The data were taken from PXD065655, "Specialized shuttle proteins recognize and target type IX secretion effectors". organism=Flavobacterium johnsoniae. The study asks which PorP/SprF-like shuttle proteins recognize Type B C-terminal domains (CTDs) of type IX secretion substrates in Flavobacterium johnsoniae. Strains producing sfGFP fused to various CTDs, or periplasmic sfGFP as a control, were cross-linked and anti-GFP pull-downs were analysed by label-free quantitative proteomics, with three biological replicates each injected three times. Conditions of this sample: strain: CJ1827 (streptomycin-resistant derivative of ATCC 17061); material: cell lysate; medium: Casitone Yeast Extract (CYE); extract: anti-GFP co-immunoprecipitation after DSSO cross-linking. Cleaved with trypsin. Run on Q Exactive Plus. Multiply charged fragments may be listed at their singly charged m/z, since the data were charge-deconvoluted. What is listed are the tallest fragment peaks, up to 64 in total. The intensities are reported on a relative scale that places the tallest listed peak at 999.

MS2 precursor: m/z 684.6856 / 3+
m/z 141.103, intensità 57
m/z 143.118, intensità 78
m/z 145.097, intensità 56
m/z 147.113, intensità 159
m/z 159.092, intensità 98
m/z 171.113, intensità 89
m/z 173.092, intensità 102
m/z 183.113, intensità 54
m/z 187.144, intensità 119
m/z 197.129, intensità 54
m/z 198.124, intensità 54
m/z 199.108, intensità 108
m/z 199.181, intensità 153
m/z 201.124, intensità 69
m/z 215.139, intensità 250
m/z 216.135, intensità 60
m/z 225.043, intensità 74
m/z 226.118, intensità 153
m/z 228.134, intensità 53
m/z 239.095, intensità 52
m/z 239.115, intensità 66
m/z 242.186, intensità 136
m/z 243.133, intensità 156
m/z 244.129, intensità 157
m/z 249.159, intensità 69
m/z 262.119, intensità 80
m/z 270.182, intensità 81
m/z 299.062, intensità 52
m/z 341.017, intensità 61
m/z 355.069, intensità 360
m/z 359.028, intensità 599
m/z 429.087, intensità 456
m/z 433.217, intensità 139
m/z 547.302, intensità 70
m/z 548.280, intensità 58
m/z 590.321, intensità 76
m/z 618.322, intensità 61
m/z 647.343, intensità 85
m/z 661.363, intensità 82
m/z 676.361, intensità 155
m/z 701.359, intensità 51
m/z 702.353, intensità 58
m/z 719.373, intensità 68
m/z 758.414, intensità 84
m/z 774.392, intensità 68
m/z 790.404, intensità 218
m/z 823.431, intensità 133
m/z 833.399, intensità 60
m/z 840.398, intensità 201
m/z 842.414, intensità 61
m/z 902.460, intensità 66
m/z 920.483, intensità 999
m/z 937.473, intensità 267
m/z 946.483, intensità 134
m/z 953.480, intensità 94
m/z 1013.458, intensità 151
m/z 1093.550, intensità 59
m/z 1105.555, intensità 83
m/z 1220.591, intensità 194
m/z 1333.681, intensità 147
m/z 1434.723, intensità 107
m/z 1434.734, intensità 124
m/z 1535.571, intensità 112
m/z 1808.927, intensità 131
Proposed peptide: (+57.02)-VSFNLTLDNAPFTEGNKK
Confidence: leaning, 70%
Alternatives: nothing close
Precursor neutral mass: 2051.035 Da
Assignments: [(147.113, "y1"), (216.135, "a2"), (226.118, "b2-H2O"), (244.129, "b2"), (618.322, "b5"), (676.361, "y6"), (701.359, "b6-H2O"), (702.353, "b6-NH3"), (719.373, "b6"), (823.431, "y7"), (920.483, "y8"), (953.480, "b17 2+"), (1105.555, "y10"), (1220.591, "y11"), (1333.681, "y12"), (1434.723, "y13"), (1808.927, "y16")]